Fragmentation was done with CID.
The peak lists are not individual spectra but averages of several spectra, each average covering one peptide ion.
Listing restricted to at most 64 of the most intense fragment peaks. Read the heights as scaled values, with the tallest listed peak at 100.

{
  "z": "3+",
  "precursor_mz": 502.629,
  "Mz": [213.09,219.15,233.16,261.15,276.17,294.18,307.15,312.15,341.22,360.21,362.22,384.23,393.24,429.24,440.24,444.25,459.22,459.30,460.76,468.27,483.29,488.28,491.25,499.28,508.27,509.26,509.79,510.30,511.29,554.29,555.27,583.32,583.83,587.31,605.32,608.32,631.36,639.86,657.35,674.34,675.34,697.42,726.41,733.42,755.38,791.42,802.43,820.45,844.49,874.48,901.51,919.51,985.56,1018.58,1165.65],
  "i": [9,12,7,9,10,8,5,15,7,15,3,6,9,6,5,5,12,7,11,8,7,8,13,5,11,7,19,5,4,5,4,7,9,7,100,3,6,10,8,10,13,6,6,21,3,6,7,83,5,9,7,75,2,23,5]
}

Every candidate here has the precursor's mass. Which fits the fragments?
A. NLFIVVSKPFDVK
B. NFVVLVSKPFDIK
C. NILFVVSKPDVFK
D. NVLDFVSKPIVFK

Best fit: C

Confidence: very high
Annotation:
213.09 internal-PD
233.16 internal-LF-CO
261.15 internal-LF
276.17 y2-H2O
294.18 y2
312.15 internal-PDV
341.22 b3
393.24 y3
459.22 internal-PDVF
488.28 b4
491.25 y4-NH3
508.27 y4
509.79 y9 2+
510.30 y9 2+ M+1
583.32 y10 2+
583.83 y10 2+ M+1
587.31 y5-H2O
605.32 y5
631.36 y11-NH3 2+
639.86 y11 2+
733.42 y6
802.43 y7-H2O
820.45 y7
901.51 y8-H2O
919.51 y8
1018.58 y9
1165.65 y10